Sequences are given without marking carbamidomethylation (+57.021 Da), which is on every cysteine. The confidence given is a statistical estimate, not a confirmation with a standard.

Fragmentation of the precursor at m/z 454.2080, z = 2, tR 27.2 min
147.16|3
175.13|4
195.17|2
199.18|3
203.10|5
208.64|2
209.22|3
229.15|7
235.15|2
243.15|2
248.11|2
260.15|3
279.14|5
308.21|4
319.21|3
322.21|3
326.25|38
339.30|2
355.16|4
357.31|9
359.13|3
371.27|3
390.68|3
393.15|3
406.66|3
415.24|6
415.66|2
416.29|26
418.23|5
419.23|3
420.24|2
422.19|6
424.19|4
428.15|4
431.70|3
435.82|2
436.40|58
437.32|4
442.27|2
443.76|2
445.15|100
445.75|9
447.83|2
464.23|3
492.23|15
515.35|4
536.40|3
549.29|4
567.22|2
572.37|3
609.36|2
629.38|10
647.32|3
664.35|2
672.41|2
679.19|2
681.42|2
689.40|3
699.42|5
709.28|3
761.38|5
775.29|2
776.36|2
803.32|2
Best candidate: M(+15.99)MNVPGSR
Posterior probability: 50%
Next best: MM(+15.99)NVPGSR (prob. 50%)
The peaks do not settle the modification site.
Species: Prymnesium parvum
Identified fragments under the best match: 175.13: y1+; 279.14: b2+; 319.21: y3+; 393.15: b3+; 416.29: y4+; 445.15: precursor-H2O++; 464.23: a4+; 492.23: b4+; 515.35: y5+; 629.38: y6+

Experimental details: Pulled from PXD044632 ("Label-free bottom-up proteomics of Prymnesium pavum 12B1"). Sample organism: Prymnesium parvum. The sample: strain: 12B1; material: lyophilized cell pellet; extract: tryptic peptides (urea/SDS lysate). Proteolytic enzyme: trypsin. Acquisition details: instrument Orbitrap Fusion, fragmentation CID. Low-resolution MS/MS; allow 0.5 m/z on fragment masses.